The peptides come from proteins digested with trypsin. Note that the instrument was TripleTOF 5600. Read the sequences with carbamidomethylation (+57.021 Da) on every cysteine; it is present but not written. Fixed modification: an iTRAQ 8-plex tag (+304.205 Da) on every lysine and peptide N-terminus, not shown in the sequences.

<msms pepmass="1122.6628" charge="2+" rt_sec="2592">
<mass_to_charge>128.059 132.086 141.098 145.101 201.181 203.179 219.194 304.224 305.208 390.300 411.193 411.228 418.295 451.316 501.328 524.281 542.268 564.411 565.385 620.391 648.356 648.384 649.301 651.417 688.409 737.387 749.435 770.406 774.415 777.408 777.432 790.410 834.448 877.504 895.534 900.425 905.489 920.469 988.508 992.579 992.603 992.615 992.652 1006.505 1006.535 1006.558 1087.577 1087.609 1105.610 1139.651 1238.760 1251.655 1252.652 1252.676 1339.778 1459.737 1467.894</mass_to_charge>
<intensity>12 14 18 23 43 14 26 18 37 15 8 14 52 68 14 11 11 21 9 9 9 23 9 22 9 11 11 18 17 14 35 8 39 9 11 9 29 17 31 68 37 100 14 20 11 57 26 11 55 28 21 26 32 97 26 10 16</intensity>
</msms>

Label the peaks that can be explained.
390.30  a1+
418.30  b1+
451.32  y1+
501.33  b2-H2O+
564.41  y2+
620.39  a3+
648.38  b3+
749.44  a4+
777.43  b4+
834.45  b5+
905.49  b6+
988.51  b7-H2O+
992.60  y6+
1006.54  b7+
1087.61  b8-H2O+
1105.61  b8+
1238.76  y8+
1252.68  b9+
1339.78  y9+

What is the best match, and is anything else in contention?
{"ITEEGATVFPPFSLK": "very strong"}

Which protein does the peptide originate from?
Proteasome subunit beta (Ahy_A06g027479, A0A445CNU0), residues 200 to 214.

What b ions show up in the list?
b1, b3, b4, b5, b6, b7, b8 and b9.

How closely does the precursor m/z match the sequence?
The theoretical m/z is 1122.6404, which gives an error of +19.9 ppm.